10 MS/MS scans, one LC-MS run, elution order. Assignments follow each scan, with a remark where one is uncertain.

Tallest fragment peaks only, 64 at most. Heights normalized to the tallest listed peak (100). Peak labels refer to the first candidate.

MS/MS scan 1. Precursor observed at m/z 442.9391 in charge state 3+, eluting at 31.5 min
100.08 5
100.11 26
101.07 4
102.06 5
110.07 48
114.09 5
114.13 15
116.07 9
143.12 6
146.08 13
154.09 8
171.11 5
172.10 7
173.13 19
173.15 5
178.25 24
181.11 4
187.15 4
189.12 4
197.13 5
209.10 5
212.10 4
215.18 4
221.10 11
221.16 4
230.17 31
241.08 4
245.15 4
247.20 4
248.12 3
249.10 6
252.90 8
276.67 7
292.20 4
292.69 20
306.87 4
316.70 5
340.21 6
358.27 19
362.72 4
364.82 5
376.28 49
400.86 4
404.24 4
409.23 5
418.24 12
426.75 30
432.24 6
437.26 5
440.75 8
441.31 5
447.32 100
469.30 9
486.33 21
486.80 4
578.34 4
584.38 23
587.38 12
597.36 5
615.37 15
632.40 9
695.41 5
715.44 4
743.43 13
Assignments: {"Q immonium": 101.07, "E immonium": 102.06, "H immonium": 110.07, "internal HA-CO": 181.11, "internal HA": 209.10, "intact tag": 230.17, "y(3) 2+": 292.69, "y(1)-H2O": 358.27, "y(1)": 376.28, "b(5)-NH3 2+": 432.24, "precursor-NH3 3+": 437.26, "b(5) 2+": 440.75, "y(2)": 447.32, "b(2)-NH3": 469.30, "b(2)": 486.33, "y(3)": 584.38, "a(3)": 587.38, "b(3)-H2O": 597.36, "b(3)": 615.37, "y(4)-NH3": 695.41, "a(4)": 715.44, "b(4)": 743.43}
Peptide call: K[TMT6plex]QEQHAK[TMT6plex]
Confidence: low, 55%
Other possibilities: [TMT6plex]-KQEQHAK[TMT6plex] (very low, 15%); something unlisted (very low, 30%)
Too few site-determining ions to place the modification firmly.

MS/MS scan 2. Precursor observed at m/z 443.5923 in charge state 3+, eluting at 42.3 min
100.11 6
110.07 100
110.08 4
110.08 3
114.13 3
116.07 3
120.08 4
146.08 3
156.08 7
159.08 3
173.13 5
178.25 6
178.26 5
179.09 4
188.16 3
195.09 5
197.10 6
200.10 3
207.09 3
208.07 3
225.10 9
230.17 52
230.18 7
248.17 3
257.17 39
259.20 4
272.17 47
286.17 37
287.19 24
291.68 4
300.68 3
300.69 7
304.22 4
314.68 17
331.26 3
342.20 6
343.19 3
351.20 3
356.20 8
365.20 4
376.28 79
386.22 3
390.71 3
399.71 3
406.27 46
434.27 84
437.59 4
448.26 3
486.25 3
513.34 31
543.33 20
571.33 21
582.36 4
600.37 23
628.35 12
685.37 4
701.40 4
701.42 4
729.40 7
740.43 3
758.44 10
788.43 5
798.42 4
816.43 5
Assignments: {"H immonium": 110.07, "F immonium": 120.08, "internal GT": 159.08, "internal HG": 195.09, "internal SH-CO": 197.10, "internal SH-H2O": 207.09, "internal SH": 225.10, "intact tag": 230.17, "y(2) 2+": 257.17, "a(1)": 259.20, "b(3) 2+": 286.17, "b(1)": 287.19, "y(3)-H2O 2+": 291.68, "y(3) 2+": 300.69, "b(4) 2+": 314.68, "b(5)-H2O 2+": 356.20, "b(5) 2+": 365.20, "y(1)": 376.28, "b(6)-H2O 2+": 399.71, "a(2)": 406.27, "b(2)": 434.27, "precursor-H2O 3+": 437.59, "y(6) 2+": 448.26, "y(2)": 513.34, "a(3)": 543.33, "b(3)": 571.33, "y(3)-H2O": 582.36, "y(3)": 600.37, "b(4)": 628.35, "a(5)": 701.40, "y(4)": 701.42, "b(5)": 729.40, "y(5)-H2O": 740.43, "y(5)": 758.44, "a(6)": 788.43, "b(6)-H2O": 798.42, "b(6)": 816.43}
Peptide call: [TMT6plex]-GFHGTSHK[TMT6plex]
Confidence: very high, 99%
Other possibilities: none close
Error: +11.1 ppm
Matched intensity: 82%
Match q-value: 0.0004
Protein match: Acetate kinase (ackA, B8FRT2)

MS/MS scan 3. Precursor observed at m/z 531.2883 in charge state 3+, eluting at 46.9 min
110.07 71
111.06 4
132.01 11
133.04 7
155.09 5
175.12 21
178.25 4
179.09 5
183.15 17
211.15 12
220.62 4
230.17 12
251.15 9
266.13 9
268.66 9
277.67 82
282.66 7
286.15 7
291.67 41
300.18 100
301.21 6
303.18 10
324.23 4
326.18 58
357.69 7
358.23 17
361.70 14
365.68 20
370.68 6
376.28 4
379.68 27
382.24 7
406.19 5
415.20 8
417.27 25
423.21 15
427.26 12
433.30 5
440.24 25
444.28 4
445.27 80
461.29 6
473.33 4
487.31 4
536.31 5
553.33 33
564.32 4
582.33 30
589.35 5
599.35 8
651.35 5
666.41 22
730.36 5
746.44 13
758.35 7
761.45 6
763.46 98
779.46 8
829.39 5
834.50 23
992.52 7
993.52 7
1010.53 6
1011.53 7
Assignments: none
Peptide call: no confident match

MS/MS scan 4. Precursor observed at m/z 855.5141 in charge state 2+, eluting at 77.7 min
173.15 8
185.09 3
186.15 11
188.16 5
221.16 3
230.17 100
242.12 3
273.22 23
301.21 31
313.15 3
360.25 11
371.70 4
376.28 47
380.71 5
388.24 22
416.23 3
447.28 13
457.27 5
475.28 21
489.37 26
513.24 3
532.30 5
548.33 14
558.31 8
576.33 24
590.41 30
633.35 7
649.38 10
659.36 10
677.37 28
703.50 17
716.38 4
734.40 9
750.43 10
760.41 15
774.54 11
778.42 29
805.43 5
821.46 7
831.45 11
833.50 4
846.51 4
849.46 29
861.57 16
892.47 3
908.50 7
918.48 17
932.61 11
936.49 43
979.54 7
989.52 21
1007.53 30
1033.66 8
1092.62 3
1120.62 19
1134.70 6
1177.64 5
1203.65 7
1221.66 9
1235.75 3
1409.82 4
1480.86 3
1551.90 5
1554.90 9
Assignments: {"intact tag": 230.17, "a(1)": 273.22, "b(1)": 301.21, "a(2)": 360.25, "y(1)": 376.28, "b(2)": 388.24, "a(3)": 447.28, "b(3)-H2O": 457.27, "b(3)": 475.28, "y(2)": 489.37, "a(4)": 548.33, "b(4)-H2O": 558.31, "b(4)": 576.33, "y(3)": 590.41, "a(5)": 649.38, "b(5)-H2O": 659.36, "b(5)": 677.37, "y(4)": 703.50, "a(6)": 750.43, "b(6)-H2O": 760.41, "y(5)": 774.54, "b(6)": 778.42, "a(7)": 821.46, "b(7)-H2O": 831.45, "precursor-H2O 2+": 846.51, "b(7)": 849.46, "y(6)": 861.57, "a(8)": 908.50, "b(8)-H2O": 918.48, "y(7)": 932.61, "b(8)": 936.49, "a(9)": 979.54, "b(9)-H2O": 989.52, "b(9)": 1007.53, "y(8)": 1033.66, "a(10)": 1092.62, "b(10)": 1120.62, "y(9)": 1134.70, "b(11)-H2O": 1203.65, "b(11)": 1221.66, "y(10)": 1235.75, "y(12)": 1409.82}
Peptide call: [TMT6plex]-ASSTTTASALTLK[TMT6plex]
Confidence: very high, 99%
Other possibilities: none close
Error: +9.3 ppm
Matched intensity: 88%
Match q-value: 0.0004
Protein match: Putative cell wall binding repeat 2-containing protein (Dhaf_4483, B8FWI6)

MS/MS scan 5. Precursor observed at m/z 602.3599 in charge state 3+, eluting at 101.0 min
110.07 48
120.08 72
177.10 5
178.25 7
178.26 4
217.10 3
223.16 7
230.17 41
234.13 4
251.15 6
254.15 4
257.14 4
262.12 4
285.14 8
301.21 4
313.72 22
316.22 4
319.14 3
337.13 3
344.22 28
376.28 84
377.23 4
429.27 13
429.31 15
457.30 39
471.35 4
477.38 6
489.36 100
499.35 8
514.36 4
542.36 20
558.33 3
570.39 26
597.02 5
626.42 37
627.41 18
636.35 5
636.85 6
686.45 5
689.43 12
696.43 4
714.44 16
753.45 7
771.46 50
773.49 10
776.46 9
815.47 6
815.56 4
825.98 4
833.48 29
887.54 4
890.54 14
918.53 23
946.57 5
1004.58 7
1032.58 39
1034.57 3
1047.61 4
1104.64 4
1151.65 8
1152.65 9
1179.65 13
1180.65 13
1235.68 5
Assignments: {"H immonium": 110.07, "F immonium": 120.08, "internal HL-CO": 223.16, "intact tag": 230.17, "internal FN-CO": 234.13, "internal HL": 251.15, "internal FH-CO": 257.14, "internal FN": 262.12, "internal FH": 285.14, "y(3) 2+": 313.72, "a(1)": 316.22, "internal GFN": 319.14, "b(1)": 344.22, "y(1)": 376.28, "a(2)": 429.31, "b(2)": 457.30, "y(2)-H2O": 471.35, "y(2)": 489.36, "b(3)": 570.39, "y(3)": 626.42, "b(4)": 627.41, "a(5)": 686.45, "b(5)-H2O": 696.43, "b(5)": 714.44, "b(6)-H2O": 753.45, "b(6)": 771.46, "y(4)": 773.49, "y(5)": 887.54, "a(7)": 890.54, "b(7)": 918.53, "a(8)": 1004.58, "b(8)": 1032.58, "a(9)": 1151.65, "a(9) iso1": 1152.65, "b(9)": 1179.65, "b(9) iso1": 1180.65, "y(9)": 1235.68}
Peptide call: [TMT6plex]-NILGSGFNFHLK[TMT6plex]
Confidence: very high, 99%
Other possibilities: none close
Error: +9.8 ppm
Matched intensity: 81%
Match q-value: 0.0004
Protein match: NADH dehydrogenase (Quinone) (Dhaf_1397, B8FNS8)

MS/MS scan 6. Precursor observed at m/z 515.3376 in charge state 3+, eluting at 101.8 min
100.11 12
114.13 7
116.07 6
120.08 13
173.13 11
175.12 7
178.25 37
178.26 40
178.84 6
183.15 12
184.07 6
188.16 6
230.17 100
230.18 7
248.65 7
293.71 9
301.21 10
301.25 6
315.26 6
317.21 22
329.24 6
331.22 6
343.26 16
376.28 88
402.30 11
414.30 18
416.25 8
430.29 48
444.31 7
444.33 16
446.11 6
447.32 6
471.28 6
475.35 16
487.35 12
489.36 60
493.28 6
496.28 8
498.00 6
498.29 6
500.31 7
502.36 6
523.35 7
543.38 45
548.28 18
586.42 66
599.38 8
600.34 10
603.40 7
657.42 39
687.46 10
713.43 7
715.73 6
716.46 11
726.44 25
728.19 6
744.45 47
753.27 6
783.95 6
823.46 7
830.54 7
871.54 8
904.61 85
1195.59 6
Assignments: {"intact tag": 230.17, "y(3) 2+": 293.71, "b(1)": 317.21, "y(1)": 376.28, "a(2)": 402.30, "b(2)": 430.29, "y(2)": 489.36, "b(3)": 543.38, "y(3)": 586.42, "b(4)": 657.42, "y(4)": 687.46, "a(5)": 716.46, "b(5)-H2O": 726.44, "b(5)": 744.45}
Peptide call: [TMT6plex]-SLINSLTPLK[TMT6plex]
Confidence: very high, 99%
Other possibilities: none close
Error: +10.3 ppm
Matched intensity: 51%
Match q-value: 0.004
Protein match: Glycine betaine methyltransferase (mtgB, Q24SP7)

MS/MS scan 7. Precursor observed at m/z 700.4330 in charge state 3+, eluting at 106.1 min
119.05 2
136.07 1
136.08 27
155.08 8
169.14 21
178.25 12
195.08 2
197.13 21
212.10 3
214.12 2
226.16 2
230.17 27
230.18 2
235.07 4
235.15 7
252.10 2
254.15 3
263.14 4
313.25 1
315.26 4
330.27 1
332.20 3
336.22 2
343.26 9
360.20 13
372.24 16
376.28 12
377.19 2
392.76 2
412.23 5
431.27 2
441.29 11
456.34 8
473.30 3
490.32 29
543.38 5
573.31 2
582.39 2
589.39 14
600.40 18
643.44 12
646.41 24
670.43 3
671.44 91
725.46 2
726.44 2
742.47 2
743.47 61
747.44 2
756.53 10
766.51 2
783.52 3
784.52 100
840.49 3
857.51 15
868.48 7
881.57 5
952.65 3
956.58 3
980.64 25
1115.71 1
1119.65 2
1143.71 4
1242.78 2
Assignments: {"Y immonium": 136.08, "internal PG": 155.08, "internal PV-CO": 169.14, "internal PV": 197.13, "internal NP": 212.10, "internal VN": 214.12, "intact tag": 230.17, "internal VY-CO": 235.15, "internal PGV": 254.15, "internal VY": 263.14, "a(1)": 315.26, "b(1)": 343.26, "internal PVY": 360.20, "y(5) 2+": 372.24, "y(1)": 376.28, "internal YVN": 377.19, "b(2)": 456.34, "y(2)-NH3": 473.30, "y(2)": 490.32, "b(3)": 543.38, "internal PVYVN": 573.31, "b(4)-H2O": 582.39, "y(3)": 589.39, "b(4)": 600.40, "a(5)": 643.44, "y(4)": 646.41, "b(5)": 671.44, "y(5)-NH3": 726.44, "y(5)": 743.47, "a(6)": 756.53, "b(6)-H2O": 766.51, "b(6)": 784.52, "y(6)-NH3": 840.49, "y(6)": 857.51, "b(7)": 881.57, "a(8)": 952.65, "y(7)": 956.58, "b(8)": 980.64, "a(9)": 1115.71, "y(8)": 1119.65, "b(9)": 1143.71, "b(10)": 1242.78}
Peptide call: [TMT6plex]-IISGAIPVYVNPGVNK[TMT6plex]
Confidence: very high, 99%
Other possibilities: none close
Error: +10.3 ppm
Matched intensity: 89%
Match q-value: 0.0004
Protein match: Orn/Lys/Arg decarboxylase major region (Dhaf_0181, B8FZG6)

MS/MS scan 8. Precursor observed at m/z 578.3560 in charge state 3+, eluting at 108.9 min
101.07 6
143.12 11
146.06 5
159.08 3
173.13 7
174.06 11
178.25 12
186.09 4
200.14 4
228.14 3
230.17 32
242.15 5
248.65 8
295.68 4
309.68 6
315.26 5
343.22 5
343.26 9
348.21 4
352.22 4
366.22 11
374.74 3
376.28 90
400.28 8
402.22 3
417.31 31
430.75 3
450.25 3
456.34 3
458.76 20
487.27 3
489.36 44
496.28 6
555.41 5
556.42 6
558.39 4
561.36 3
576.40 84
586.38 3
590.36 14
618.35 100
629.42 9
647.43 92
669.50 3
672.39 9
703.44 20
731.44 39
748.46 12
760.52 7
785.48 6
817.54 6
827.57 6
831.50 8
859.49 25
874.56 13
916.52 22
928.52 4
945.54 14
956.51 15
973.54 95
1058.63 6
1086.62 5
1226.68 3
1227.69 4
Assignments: {"Q immonium": 101.07, "internal AS": 159.08, "internal QG": 186.09, "internal GGI": 228.14, "intact tag": 230.17, "internal LQ": 242.15, "a(1)": 315.26, "b(1)": 343.26, "y(1)": 376.28, "b(2)": 400.28, "y(2)": 489.36, "y(3)-H2O": 558.39, "y(3)": 576.40, "a(3)": 590.36, "b(3)": 618.35, "y(4)-H2O": 629.42, "y(4)": 647.43, "a(4)": 703.44, "b(4)": 731.44, "y(5)": 760.52, "y(6)": 817.54, "a(5)": 831.50, "b(5)": 859.49, "y(7)": 874.56, "b(6)": 916.52, "a(7)": 945.54, "b(7)-NH3": 956.51, "b(7)": 973.54, "a(8)": 1058.63, "b(8)": 1086.62, "b(10)-H2O": 1226.68, "b(10)-H2O iso1": 1227.69}
Peptide call: [TMT6plex]-LGW[Dioxidation]LQGGIASLK[TMT6plex]
Confidence: high, 90%
Other possibilities: none close
Error: +10.0 ppm
Matched intensity: 78%
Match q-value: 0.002
Protein match: 60 kDa chaperonin (Dhaf_0740, B8FW18)

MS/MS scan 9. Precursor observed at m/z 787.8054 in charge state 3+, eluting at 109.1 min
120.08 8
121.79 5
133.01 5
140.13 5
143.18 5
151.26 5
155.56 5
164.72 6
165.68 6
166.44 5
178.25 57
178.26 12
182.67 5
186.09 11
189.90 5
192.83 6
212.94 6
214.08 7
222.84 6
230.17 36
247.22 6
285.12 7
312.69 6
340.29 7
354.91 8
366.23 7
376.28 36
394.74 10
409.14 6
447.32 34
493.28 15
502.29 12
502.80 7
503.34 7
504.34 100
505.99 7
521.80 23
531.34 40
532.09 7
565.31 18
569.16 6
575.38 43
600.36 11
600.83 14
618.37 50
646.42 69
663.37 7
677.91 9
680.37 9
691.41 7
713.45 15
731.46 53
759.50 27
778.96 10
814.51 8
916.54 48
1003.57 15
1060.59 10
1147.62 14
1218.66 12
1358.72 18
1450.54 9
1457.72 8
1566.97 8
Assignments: {"internal GQ": 186.09, "intact tag": 230.17, "y(1)": 376.28, "y(2)": 447.32, "a(3)": 503.34, "y(3)": 504.34, "b(3)": 531.34, "y(4)": 575.38, "b(4)-H2O": 600.36, "b(4)": 618.37, "y(5)": 646.42, "b(5)-H2O": 713.45, "b(5)": 731.46, "y(6)": 759.50, "y(15)-NH3 2+": 778.96, "b(7)": 916.54, "b(8)": 1003.57, "b(9)": 1060.59, "b(10)": 1147.62, "b(11)": 1218.66, "b(13)-H2O": 1358.72}
Peptide call: [TMT6plex]-STISIGQSGSAASLLLAAGAK[TMT6plex]
Confidence: very high, 99%
Other possibilities: none close
Error: +11.1 ppm
Matched intensity: 63%
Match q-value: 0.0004
Protein match: ATP-dependent Clp protease proteolytic subunit 1 (clpP1, Q250C6)

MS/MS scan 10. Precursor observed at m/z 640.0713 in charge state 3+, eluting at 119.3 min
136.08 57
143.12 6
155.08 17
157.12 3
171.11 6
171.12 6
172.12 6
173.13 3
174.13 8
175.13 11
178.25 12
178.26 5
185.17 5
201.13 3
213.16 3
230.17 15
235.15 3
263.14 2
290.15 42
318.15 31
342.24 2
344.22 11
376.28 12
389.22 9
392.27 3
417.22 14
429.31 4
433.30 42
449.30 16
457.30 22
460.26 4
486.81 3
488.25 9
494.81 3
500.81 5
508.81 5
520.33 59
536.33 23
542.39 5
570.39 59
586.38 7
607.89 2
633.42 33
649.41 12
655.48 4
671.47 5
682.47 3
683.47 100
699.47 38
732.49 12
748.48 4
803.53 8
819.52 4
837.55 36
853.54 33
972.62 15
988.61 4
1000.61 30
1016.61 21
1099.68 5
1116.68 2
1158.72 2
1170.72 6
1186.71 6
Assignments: {"Y immonium": 136.08, "internal VA-CO": 143.12, "internal VA": 171.11, "internal IS-CO": 173.13, "internal VI-CO": 185.17, "internal IS": 201.13, "internal VI": 213.16, "intact tag": 230.17, "internal YV-CO": 235.15, "internal YV": 263.14, "b(1)": 344.22, "y(1)": 376.28, "a(2)": 429.31, "y(2)": 433.30, "b(2)": 457.30, "y(3)": 520.33, "a(3)": 542.39, "b(3)": 570.39, "y(4)": 633.42, "a(4)": 655.48, "b(4)": 683.47, "y(5)": 732.49, "y(6)": 803.53, "b(6)": 853.54, "a(7)": 988.61, "b(7)": 1016.61, "a(9)": 1158.72, "b(9)": 1186.71}
Peptide call: [TMT6plex]-NLIIP[Oxidation]GYVAVISGK[TMT6plex]
Confidence: low, 50%
Other possibilities: something unlisted (low, 50%)

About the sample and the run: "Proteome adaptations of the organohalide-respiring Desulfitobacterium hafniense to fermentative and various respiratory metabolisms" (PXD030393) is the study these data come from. The biological material was derived from Desulfitobacterium hafniense DCB-2. Sample conditions: strain: DCB-2; material: cells; extract: OFF-Gel peptide fraction; fraction: 12. Enzyme used for proteolysis: trypsin. Spectra from Orbitrap Fusion Lumos, fragmentation method HCD.